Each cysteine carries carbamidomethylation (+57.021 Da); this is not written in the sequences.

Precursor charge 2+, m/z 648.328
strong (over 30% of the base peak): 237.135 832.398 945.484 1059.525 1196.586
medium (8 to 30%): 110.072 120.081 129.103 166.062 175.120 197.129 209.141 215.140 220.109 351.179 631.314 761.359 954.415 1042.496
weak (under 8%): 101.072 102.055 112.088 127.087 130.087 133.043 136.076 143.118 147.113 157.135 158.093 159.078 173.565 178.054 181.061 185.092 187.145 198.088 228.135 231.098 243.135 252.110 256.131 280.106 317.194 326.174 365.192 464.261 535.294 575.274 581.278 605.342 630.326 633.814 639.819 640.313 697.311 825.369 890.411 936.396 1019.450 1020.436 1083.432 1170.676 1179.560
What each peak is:
mz,ion
1059.525,y9
237.135,b2
1196.586,y10
832.398,y7
945.484,y8
110.072,immonium H
761.359,y6
351.179,b3
175.120,y1
209.141,a2
1042.496,y9-NH3
252.110,int(HN)
317.194,y3
1179.560,y10-NH3
639.819,parent-NH3++
102.055,immonium E
464.261,b4
575.274,y5
365.192,int(HNL)
228.135,int(NL)
112.088,immonium R-NH3
158.093,y1-NH3
Matches: {"VHNLAWEEAAR": "near certain, 99%"}
Modified residues: none
Chemical formula: C57H86N18O17
Bond coverage: 8 of 10
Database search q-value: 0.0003
Taxon: Enterobacter cloacae
Observed mass: 1294.641 Da

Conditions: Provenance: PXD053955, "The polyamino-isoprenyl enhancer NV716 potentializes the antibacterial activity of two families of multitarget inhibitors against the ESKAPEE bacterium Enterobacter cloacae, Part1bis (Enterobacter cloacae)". The sample was obtained from Enterobacter cloacae. Recorded for this sample: strain: ATCC 23355; material: cell lysate; extract: streptavidin enrichment of click-labelled proteins. Enzyme: trypsin. Note that the instrument was Q Exactive Plus. Where isotope peaks gave a fragment's charge, it was converted to its singly charged m/z.